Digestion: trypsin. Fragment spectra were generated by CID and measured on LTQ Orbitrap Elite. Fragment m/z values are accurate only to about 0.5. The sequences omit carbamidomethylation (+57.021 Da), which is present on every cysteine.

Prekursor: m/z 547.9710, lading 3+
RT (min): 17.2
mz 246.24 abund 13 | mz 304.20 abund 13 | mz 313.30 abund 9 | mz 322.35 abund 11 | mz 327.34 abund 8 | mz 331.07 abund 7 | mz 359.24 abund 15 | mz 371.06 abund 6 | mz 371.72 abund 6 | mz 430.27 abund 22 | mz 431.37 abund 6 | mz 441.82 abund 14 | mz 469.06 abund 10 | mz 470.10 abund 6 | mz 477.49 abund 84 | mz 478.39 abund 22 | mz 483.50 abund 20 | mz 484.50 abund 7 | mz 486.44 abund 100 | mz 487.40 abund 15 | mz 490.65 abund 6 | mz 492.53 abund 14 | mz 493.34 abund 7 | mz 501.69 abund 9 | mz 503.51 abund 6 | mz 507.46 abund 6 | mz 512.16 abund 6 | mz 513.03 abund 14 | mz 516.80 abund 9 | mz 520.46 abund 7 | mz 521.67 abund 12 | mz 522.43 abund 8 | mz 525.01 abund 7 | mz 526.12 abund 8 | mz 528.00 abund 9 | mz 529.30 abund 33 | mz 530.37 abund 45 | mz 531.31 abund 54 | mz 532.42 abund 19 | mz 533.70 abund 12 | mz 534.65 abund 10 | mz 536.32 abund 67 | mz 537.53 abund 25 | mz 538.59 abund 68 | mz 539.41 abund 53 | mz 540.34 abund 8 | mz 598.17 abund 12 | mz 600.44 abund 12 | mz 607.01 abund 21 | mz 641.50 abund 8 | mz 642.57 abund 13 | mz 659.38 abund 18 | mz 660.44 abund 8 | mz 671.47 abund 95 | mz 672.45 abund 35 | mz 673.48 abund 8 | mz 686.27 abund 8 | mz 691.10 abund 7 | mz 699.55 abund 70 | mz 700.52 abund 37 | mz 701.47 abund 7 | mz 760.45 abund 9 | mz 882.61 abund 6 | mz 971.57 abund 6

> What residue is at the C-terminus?
R, that is, arginine.

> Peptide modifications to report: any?
No modification to report.

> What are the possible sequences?
RKTTLAPNTQTASPR
Conf.: near certain, 99%

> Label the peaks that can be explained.
y3 (359.24) | y4 (430.27) | y4 isotope (431.37) | b8^2 (441.82) | b9-H2O^2 (483.50) | y9^2 (486.44) | b9^2 (492.53) | y10^2 (521.67) | y5 (531.31) | y5 isotope (532.42) | b5 (600.44) | b11^2 (607.01) | b12^2 (642.57) | y6 (659.38) | y6 isotope (660.44) | b6 (671.47) | b6 isotope (672.45) | y7 (760.45) | b8 (882.61) | y9 (971.57)